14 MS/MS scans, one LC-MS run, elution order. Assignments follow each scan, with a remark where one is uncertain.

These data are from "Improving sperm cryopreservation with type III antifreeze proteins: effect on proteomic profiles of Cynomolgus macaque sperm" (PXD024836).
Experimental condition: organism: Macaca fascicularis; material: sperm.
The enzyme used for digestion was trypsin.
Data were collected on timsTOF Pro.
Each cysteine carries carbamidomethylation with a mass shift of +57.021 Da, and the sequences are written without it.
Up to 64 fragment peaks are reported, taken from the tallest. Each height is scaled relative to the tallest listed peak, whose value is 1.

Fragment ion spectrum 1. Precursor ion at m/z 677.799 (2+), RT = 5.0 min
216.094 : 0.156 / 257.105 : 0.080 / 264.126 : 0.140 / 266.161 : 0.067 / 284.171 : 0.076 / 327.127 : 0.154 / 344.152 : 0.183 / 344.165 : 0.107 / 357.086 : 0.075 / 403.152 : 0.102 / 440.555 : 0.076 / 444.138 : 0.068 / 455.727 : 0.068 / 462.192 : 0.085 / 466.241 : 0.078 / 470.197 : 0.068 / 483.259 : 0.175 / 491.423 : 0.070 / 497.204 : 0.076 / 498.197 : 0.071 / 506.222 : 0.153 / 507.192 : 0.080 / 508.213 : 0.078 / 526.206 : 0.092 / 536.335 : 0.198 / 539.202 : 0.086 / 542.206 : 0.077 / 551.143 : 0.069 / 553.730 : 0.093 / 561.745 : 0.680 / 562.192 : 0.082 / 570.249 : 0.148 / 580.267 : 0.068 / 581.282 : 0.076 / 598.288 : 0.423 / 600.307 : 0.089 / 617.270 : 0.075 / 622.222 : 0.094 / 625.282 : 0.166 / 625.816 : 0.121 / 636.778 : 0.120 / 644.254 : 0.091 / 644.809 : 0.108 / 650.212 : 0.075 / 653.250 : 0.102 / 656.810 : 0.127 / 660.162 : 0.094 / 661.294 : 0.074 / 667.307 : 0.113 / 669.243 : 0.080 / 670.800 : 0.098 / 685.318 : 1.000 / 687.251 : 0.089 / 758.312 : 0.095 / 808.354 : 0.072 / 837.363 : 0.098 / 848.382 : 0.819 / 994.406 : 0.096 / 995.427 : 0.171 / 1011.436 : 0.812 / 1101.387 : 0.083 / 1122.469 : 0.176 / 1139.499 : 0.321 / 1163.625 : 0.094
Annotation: 284.171 = y2 +HK; 483.259 = y4 +AQ; 598.288 = y5 +N(deam); 685.318 = y6 +S; 848.382 = y7 +Y; 1011.436 = y8 +Y; 506.222 = y8(2+); 1139.499 = y9 +Q; 570.249 = y9(2+); 216.094 = b2 +SQ; 344.152 = b3 +Q; 466.241 = y4-NH3; 667.307 = y6-H2O; 994.406 = y8-NH3; 1122.469 = y9-NH3; 561.745 = y9-NH3(2+); 625.282 = y10-H2O(2+); 327.127 = b3-NH3; 653.250 = b5-NH3
Suggested sequence: SQQYYSN(deam)AQHK (98%)

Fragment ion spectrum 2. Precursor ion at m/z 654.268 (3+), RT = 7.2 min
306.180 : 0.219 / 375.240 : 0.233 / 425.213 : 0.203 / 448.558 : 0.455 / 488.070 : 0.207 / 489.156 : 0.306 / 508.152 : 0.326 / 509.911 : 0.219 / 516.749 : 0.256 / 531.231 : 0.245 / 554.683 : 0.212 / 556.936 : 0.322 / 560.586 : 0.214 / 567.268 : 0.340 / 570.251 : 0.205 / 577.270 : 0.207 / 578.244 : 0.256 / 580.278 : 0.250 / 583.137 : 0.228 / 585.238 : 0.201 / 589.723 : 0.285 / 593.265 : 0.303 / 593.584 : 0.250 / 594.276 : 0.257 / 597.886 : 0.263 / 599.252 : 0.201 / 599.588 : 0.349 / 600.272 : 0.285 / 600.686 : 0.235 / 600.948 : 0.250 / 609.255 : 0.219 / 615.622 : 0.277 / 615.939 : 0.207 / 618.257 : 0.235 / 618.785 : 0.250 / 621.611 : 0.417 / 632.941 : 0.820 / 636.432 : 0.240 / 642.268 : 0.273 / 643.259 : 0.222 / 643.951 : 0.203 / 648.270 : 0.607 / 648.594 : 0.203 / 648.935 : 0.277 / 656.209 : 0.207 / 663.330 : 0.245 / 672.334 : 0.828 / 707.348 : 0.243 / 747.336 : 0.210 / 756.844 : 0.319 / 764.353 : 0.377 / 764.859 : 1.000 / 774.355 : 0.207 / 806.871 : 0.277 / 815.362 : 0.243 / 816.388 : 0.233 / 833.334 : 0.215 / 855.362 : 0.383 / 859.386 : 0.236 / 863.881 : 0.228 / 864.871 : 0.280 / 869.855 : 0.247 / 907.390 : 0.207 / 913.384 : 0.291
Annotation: nothing assigned
Suggested sequence: unidentified

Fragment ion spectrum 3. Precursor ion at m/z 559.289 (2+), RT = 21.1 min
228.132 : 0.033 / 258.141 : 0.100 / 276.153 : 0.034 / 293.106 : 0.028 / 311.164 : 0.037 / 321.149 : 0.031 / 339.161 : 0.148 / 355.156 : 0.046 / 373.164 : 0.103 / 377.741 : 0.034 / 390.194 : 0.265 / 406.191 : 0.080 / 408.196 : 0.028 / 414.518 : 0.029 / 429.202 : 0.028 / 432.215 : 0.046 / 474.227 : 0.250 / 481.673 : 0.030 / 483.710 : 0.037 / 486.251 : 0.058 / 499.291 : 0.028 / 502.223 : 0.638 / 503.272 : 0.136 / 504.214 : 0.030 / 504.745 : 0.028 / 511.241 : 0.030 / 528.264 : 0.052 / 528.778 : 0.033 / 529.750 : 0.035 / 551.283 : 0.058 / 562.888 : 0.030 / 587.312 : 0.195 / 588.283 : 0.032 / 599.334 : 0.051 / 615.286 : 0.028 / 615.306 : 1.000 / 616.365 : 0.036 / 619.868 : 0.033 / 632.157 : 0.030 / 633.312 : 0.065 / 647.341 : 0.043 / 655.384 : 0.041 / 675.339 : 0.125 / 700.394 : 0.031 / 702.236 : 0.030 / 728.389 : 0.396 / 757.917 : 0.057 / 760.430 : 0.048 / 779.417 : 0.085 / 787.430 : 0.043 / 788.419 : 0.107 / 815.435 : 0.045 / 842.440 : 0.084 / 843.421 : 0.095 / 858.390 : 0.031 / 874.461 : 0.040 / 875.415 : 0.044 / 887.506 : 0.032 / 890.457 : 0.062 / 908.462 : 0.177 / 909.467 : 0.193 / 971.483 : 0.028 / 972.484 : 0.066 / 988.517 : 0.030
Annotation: 276.153 = y2 +EK; 390.194 = y3 +N; 503.272 = y4 +I; 616.365 = y5 +L; 779.417 = y6 +Y; 890.457 = y7 +E(-h2o); 228.132 = b2 +QV; 339.161 = b3 +E(-h2o); 502.223 = b4 +Y; 615.306 = b5 +L; 728.389 = b6 +I; 842.440 = b7 +N; 971.483 = b8 +E; 258.141 = y2-H2O; 373.164 = y3-NH3; 486.251 = y4-NH3; 599.334 = y5-NH3; 972.484 = y8-NH3; 321.149 = b3-H2O; 311.164 = a3; 474.227 = a4; 587.312 = a5; 700.394 = a6
Suggested sequence: QVE(-h2o)YLINEK (60%)

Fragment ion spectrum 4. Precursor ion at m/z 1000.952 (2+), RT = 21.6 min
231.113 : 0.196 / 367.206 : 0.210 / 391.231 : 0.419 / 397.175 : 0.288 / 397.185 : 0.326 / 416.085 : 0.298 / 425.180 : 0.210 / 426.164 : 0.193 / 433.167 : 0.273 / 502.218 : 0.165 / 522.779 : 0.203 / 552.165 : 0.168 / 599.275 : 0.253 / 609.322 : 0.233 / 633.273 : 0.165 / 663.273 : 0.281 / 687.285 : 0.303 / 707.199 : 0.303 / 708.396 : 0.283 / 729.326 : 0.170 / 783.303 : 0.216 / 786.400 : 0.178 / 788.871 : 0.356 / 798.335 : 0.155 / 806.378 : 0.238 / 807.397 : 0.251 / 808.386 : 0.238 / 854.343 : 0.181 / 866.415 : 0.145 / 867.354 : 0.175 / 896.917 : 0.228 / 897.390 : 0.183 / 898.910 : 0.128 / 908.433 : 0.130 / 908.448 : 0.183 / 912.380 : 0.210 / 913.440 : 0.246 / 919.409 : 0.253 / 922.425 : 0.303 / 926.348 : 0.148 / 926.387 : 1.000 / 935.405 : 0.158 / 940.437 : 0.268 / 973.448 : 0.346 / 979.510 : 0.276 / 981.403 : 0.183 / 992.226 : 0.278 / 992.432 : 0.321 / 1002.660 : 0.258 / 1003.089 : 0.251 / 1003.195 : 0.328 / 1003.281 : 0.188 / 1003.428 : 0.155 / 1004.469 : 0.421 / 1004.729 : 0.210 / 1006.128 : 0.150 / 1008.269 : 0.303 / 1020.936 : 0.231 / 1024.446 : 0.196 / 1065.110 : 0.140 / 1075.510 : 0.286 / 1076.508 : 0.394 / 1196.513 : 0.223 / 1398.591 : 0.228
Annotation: 806.378 = y7; 1075.510 = y10 +PAT; 788.871 = y14(2+); 425.180 = b4; 798.335 = b7 +PEF; 926.387 = b8 +Q; 633.273 = b12-NH3(2+); 397.175 = a4; 992.432 = parent-NH3(2+)
Suggested sequence: ASEHPEFQPATSSNEEIK (35%)

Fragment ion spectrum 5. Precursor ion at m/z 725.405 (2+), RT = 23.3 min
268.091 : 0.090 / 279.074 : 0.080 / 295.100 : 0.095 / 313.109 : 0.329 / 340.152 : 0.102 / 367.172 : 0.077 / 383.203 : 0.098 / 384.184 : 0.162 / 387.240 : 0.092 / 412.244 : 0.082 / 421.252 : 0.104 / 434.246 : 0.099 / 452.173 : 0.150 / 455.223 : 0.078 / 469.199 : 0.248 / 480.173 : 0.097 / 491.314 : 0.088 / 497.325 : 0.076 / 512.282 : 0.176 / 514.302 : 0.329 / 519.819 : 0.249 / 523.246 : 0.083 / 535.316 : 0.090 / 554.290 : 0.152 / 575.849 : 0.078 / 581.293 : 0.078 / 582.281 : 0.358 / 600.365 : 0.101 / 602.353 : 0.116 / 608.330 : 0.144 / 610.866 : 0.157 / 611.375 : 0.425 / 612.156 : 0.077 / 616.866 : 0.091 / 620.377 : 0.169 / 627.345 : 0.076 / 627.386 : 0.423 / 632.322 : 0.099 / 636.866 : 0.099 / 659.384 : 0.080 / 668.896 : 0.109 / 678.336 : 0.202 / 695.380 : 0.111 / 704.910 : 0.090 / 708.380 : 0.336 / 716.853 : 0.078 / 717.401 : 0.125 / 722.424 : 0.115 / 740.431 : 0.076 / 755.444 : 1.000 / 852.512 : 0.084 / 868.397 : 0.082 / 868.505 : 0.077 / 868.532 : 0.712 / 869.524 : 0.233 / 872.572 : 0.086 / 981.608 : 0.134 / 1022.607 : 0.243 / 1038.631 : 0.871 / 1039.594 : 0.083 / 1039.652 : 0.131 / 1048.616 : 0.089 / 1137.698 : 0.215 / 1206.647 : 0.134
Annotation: 514.302 = y4; 627.386 = y5 +L; 755.444 = y6 +Q; 868.532 = y7 +I; 981.608 = y8 +L; 491.314 = y8(2+); 1038.631 = y9 +G; 519.819 = y9(2+); 1137.698 = y10 +V; 313.109 = b3 +N(-nh3)NT; 469.199 = b5 +VG; 582.281 = b6 +L; 1206.647 = b11; 610.866 = y11-H2O(2+); 295.100 = b3-H2O; 452.173 = b5-NH3; 678.336 = b7-NH3; 554.290 = a6
Suggested sequence: N(-nh3)NTVGLIQLNRPK (35%) / NN(-nh3)TVGLIQLNRPK (35%)
Too few site-determining ions to place the modification firmly.

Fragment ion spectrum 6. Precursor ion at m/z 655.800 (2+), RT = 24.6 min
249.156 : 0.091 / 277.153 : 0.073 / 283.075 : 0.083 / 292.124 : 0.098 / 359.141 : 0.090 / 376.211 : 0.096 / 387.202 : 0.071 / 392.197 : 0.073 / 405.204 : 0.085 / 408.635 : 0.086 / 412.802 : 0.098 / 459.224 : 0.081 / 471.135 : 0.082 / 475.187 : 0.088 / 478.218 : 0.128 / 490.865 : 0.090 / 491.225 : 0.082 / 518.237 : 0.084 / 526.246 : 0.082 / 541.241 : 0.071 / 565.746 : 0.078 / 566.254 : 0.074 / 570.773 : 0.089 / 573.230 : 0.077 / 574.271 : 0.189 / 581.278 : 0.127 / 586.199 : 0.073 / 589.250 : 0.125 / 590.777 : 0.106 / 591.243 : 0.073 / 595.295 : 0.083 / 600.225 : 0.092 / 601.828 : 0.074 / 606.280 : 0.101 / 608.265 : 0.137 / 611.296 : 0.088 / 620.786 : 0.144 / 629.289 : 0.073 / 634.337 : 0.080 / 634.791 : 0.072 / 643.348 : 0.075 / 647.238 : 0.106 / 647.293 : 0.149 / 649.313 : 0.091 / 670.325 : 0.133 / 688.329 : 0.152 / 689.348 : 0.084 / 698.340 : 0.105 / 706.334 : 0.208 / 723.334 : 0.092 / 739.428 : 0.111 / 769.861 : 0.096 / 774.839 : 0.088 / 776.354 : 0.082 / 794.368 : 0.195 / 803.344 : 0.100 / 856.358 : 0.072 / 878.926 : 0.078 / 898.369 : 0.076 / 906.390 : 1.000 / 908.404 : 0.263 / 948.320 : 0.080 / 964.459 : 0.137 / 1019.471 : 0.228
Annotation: 478.218 = y4; 589.250 = y5 +E(-h2o); 688.329 = y6 +V; 906.390 = y8 +MS; 1019.471 = y9 +L; 292.124 = b3 +AGY; 405.204 = b4 +L; 387.202 = b4-H2O; 518.237 = b5-H2O; 647.293 = parent-NH3(2+)
Suggested sequence: AGYLMSVE(-h2o)SSER (30%) / AGYLMS(-h2o)VESSER (10%)
Too few site-determining ions to place the modification firmly.

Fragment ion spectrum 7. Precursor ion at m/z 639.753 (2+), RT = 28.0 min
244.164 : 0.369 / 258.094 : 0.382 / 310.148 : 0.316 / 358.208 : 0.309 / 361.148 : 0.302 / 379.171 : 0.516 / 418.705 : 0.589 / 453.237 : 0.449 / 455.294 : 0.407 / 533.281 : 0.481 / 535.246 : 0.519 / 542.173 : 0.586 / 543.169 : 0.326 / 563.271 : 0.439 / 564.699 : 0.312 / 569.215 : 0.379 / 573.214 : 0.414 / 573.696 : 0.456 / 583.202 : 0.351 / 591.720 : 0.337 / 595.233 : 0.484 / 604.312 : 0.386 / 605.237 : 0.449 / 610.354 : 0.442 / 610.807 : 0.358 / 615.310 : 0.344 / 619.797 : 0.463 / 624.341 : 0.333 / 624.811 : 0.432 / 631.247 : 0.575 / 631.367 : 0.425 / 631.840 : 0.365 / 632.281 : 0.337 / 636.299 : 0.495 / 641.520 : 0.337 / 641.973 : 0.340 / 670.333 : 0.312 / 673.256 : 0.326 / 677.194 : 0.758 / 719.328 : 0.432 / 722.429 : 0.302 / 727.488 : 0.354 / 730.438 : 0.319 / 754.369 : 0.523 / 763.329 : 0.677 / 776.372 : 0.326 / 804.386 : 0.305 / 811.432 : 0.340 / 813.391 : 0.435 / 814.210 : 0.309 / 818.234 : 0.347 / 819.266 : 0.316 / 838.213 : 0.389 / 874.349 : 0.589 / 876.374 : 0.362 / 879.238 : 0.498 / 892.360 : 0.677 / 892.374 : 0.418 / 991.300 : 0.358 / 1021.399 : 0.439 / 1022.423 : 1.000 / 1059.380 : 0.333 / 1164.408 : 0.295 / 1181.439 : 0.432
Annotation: 763.329 = y6; 892.374 = y7 +E; 1181.439 = y9 +CE; 991.300 = b8; 1164.408 = y9-NH3
Suggested sequence: PCEECAEDLR (85%)

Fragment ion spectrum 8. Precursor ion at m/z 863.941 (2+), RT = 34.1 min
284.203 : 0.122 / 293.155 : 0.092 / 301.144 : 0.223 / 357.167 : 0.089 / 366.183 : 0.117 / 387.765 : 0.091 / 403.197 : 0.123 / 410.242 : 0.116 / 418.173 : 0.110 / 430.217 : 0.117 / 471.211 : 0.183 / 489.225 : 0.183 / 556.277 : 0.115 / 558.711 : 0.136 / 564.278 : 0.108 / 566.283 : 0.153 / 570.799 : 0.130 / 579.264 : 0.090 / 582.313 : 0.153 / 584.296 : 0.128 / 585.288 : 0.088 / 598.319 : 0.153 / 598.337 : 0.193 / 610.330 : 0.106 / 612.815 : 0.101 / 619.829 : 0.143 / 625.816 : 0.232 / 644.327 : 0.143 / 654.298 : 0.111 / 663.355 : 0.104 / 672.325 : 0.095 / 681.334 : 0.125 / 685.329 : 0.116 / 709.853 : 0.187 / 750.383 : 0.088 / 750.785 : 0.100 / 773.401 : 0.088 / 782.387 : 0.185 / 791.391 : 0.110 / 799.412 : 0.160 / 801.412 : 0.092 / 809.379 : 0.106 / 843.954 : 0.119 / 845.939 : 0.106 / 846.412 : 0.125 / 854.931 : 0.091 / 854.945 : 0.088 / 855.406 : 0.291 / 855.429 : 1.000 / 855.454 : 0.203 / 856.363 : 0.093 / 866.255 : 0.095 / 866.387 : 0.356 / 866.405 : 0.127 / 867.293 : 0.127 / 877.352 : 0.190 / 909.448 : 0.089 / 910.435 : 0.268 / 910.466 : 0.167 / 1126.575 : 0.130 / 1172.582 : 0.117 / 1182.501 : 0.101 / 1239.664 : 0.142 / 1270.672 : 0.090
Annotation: 685.329 = y5; 910.466 = y7 +PQ; 619.829 = y10(2+) +LSK; 663.355 = y11(2+) +S; 301.144 = b3 +QTA; 489.225 = b5 +TS; 293.155 = y2-NH3; 791.391 = y14-NH3(2+); 471.211 = b5-H2O; 584.296 = b6-H2O; 585.288 = b6-NH3; 672.325 = b7-NH3; 799.412 = b8-H2O; 782.387 = b14-NH3(2+); 854.945 = parent-H2O(2+); 855.429 = parent-NH3(2+)
Suggested sequence: QTATSLSKPQMIMYK (55%)

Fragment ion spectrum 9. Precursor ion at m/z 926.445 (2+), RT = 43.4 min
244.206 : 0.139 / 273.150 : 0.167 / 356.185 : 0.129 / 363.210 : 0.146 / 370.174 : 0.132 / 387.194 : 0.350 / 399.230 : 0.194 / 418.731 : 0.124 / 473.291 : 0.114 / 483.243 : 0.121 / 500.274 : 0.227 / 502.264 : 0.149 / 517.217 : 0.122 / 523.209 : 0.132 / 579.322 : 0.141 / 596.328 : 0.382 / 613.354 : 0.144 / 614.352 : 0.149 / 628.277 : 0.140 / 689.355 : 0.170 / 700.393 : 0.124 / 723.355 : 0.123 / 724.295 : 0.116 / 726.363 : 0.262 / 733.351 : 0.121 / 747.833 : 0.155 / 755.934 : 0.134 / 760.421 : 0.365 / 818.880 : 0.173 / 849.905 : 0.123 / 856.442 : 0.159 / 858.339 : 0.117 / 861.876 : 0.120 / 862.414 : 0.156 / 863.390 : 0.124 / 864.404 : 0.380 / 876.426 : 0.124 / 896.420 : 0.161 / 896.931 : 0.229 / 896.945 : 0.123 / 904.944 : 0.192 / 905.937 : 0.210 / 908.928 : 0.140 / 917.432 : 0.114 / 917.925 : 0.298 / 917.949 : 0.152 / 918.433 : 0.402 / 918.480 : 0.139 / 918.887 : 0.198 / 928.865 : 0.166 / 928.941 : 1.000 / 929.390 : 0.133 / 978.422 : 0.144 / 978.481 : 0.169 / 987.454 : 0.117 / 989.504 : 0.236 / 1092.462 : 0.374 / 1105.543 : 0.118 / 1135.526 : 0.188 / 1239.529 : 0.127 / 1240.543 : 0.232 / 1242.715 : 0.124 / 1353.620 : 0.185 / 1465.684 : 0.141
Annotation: 863.390 = y7; 978.422 = y8 +D; 1092.462 = y9 +N; 1239.529 = y10 +F; 1465.684 = y12 +LL; 733.351 = y12(2+); 273.150 = b2 +TK(carb); 387.194 = b3 +N; 500.274 = b4 +L; 613.354 = b5 +L; 760.421 = b6 +F; 989.504 = b8 +ND; 370.174 = b3-NH3; 483.243 = b4-NH3; 596.328 = b5-NH3; 856.442 = b7-H2O; 917.432 = parent-H2O(2+); 917.949 = parent-NH3(2+); 399.230 = K(carb)NL internal
Suggested sequence: TK(carb)NLLFNDNTECLAR (20%) / (carb)-TKNLLFNDNTECLAR (15%)
Too few site-determining ions to place the modification firmly.

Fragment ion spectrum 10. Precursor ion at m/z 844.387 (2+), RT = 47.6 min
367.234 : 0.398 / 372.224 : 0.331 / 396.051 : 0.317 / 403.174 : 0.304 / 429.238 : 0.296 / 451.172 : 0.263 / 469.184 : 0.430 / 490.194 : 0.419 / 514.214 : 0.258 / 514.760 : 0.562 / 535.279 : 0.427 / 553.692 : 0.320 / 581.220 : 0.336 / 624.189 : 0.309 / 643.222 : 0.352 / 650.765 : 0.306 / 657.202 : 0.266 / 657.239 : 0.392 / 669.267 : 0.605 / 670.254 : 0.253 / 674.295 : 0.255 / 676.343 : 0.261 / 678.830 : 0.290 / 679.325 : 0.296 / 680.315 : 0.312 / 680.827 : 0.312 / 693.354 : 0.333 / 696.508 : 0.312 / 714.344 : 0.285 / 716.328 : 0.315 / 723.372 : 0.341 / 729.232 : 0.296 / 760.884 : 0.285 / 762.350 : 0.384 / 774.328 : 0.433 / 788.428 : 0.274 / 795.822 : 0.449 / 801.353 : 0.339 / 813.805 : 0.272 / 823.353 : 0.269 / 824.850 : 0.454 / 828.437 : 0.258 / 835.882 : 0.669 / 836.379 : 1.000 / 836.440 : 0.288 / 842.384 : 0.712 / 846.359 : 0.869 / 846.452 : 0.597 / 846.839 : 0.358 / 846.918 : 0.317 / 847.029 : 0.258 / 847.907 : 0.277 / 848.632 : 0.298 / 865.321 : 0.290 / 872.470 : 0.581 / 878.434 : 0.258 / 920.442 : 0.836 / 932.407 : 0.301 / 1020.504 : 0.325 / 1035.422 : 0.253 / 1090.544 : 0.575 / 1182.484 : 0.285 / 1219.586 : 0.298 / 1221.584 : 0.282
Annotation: 920.442 = y8; 1090.544 = y10 +AV; 1219.586 = y11 +E; 678.830 = y12(2+) +H; 714.344 = y13(2+) +A; 469.184 = b4; 669.267 = b6 +EA; 451.172 = b4-H2O
Suggested sequence: EMAHEAVELTAAEMR (85%)

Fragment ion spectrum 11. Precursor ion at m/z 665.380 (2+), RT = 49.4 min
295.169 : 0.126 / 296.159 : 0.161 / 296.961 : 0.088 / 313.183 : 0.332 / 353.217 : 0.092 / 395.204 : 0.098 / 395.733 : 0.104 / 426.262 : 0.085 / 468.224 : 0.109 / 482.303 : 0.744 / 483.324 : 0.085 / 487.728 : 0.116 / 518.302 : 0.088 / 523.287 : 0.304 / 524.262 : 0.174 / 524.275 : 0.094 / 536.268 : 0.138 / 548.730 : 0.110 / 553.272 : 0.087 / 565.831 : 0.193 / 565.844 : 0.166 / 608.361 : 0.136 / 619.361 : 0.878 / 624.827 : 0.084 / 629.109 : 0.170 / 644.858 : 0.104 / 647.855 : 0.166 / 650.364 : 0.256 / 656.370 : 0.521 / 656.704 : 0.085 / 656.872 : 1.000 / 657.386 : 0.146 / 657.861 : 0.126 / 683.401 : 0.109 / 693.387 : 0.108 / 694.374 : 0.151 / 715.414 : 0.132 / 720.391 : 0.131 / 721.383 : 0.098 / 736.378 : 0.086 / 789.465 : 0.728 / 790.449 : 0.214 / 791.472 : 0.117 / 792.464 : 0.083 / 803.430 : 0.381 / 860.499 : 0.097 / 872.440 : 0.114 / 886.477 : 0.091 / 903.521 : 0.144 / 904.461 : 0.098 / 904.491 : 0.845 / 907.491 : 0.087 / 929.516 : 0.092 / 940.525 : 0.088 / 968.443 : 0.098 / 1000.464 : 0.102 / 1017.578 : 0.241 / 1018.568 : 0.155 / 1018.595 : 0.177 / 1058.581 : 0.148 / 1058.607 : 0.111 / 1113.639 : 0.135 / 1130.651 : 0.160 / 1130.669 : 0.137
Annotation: 482.303 = y4; 619.361 = y5 +H; 789.465 = y7 +GL; 904.491 = y8 +D; 1017.578 = y9 +L; 1130.669 = y10 +L; 565.831 = y10(2+); 313.183 = b3 +QAL; 426.262 = b4 +L; 1058.581 = b10; 715.414 = y6-NH3; 886.477 = y8-H2O; 1113.639 = y10-NH3; 296.159 = b3-NH3; 523.287 = b5-H2O; 524.262 = b5-NH3; 693.387 = b7-H2O; 694.374 = b7-NH3; 656.370 = parent-H2O(2+); 656.872 = parent-NH3(2+)
Suggested sequence: QALLDGLHPLPR (99%)

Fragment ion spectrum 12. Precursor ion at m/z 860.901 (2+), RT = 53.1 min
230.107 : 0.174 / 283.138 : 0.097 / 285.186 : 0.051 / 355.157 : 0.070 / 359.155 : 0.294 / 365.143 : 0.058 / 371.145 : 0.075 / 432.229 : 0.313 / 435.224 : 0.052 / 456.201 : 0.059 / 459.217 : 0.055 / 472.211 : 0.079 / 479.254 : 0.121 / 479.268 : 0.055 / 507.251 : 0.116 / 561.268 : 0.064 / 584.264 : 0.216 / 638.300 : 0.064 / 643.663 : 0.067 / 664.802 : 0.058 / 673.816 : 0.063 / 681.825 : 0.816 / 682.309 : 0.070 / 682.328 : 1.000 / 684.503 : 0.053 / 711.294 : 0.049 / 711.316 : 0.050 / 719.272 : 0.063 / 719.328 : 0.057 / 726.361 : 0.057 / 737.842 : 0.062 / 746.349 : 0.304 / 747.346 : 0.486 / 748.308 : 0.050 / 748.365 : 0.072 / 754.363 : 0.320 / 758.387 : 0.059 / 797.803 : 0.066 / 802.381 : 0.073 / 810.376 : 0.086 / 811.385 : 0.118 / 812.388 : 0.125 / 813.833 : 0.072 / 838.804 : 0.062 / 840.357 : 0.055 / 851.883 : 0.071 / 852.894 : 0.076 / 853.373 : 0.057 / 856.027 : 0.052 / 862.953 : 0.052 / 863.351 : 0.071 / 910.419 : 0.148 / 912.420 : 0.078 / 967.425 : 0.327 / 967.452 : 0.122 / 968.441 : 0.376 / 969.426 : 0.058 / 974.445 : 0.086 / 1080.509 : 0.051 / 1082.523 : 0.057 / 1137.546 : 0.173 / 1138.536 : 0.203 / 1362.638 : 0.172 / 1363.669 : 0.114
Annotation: 432.229 = y3 +AWR; 561.268 = y4 +E; 747.346 = y5 +W; 910.419 = y6 +Y; 967.452 = y7 +G; 1080.509 = y8 +L; 1137.546 = y9 +G; 1362.638 = y11 +PQ; 681.825 = y11(2+); 746.349 = y12(2+) +E; 810.376 = y13(2+) +Q; 230.107 = b2 +TQ; 359.155 = b3 +E; 456.201 = b4 +P; 584.264 = b5 +Q; 754.363 = b7 +GL; 811.385 = b8 +G; 974.445 = b9 +Y; 737.842 = y12-NH3(2+); 851.883 = parent-H2O(2+); 283.138 = PQG internal; 355.157 = QEP internal; 682.328 = y11(2+) M+1
Suggested sequence: TQEPQGLGYWEAWR (99%)

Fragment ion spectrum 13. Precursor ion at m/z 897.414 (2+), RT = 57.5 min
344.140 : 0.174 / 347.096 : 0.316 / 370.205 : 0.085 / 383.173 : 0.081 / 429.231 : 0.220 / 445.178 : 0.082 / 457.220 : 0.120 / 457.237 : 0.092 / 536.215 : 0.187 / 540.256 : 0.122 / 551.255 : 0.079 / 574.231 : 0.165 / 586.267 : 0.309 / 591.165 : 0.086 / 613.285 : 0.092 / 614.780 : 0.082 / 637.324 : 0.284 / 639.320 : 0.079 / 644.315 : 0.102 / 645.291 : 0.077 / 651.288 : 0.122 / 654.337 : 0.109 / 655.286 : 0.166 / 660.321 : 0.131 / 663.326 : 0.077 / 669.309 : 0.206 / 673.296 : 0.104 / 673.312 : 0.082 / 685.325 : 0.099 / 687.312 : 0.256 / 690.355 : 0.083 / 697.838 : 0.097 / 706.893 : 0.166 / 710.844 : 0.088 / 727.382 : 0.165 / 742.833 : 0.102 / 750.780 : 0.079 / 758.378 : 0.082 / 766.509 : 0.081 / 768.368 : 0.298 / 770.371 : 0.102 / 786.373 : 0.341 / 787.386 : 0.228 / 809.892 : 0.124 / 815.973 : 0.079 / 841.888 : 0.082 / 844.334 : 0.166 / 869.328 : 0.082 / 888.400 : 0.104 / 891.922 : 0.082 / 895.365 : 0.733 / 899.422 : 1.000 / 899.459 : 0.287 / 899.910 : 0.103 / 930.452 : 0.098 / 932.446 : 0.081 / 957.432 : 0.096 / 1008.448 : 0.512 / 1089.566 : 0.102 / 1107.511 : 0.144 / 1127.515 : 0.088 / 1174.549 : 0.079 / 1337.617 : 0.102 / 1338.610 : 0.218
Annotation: 536.215 = y4; 895.365 = y7 +N(deam)ML; 1008.448 = y8 +I; 1107.511 = y9 +V; 1337.617 = y11 +ET; 669.309 = y11(2+); 344.140 = b3 +IDD; 457.220 = b4 +I; 586.267 = b5 +E; 687.312 = b6 +T; 786.373 = b7 +V; 899.459 = b8 +I; 768.368 = b7-H2O; 1127.515 = b10-H2O; 429.231 = a4; 888.400 = parent-H2O(2+)
Suggested sequence: IDDIETVIN(deam)MLCNSR (75%) / IDDIETVINMLCN(deam)SR (10%)
Too few site-determining ions to place the modification firmly.

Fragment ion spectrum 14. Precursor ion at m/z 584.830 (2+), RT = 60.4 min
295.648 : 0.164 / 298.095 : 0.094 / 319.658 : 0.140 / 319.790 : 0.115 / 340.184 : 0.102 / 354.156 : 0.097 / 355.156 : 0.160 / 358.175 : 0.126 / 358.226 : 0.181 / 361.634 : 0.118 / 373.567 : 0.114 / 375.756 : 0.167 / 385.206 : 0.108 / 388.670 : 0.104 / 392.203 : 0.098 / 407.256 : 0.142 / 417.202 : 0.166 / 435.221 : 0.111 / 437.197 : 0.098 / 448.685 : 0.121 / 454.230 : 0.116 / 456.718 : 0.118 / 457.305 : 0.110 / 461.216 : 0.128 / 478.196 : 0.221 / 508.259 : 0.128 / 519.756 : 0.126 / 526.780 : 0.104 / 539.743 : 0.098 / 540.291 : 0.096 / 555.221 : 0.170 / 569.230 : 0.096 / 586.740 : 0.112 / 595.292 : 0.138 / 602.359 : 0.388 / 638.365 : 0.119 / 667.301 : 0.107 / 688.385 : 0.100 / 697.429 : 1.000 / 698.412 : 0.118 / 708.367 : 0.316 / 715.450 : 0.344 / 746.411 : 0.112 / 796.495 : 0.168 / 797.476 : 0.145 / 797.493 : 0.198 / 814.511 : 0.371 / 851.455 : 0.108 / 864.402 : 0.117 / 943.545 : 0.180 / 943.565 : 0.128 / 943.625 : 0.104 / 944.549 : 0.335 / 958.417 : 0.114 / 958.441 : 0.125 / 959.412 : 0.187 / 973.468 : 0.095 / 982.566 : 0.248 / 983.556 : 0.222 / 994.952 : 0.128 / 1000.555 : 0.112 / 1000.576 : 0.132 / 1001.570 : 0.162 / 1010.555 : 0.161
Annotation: 602.359 = y5; 715.450 = y6 +L; 358.226 = y6(2+); 814.511 = y7 +V; 943.565 = y8 +E; 1000.576 = y9 +G; 355.156 = b4; 454.230 = b5 +V; 697.429 = y6-H2O; 698.412 = y6-NH3; 796.495 = y7-H2O; 797.493 = y7-NH3; 982.566 = y9-H2O; 983.556 = y9-NH3; 385.206 = VGEV internal; 1001.570 = y9 M+1
Suggested sequence: S(-h2o)VGEVLQSVLR (80%) / SVGE(-h2o)VLQSVLR (5%)
Too few site-determining ions to place the modification firmly.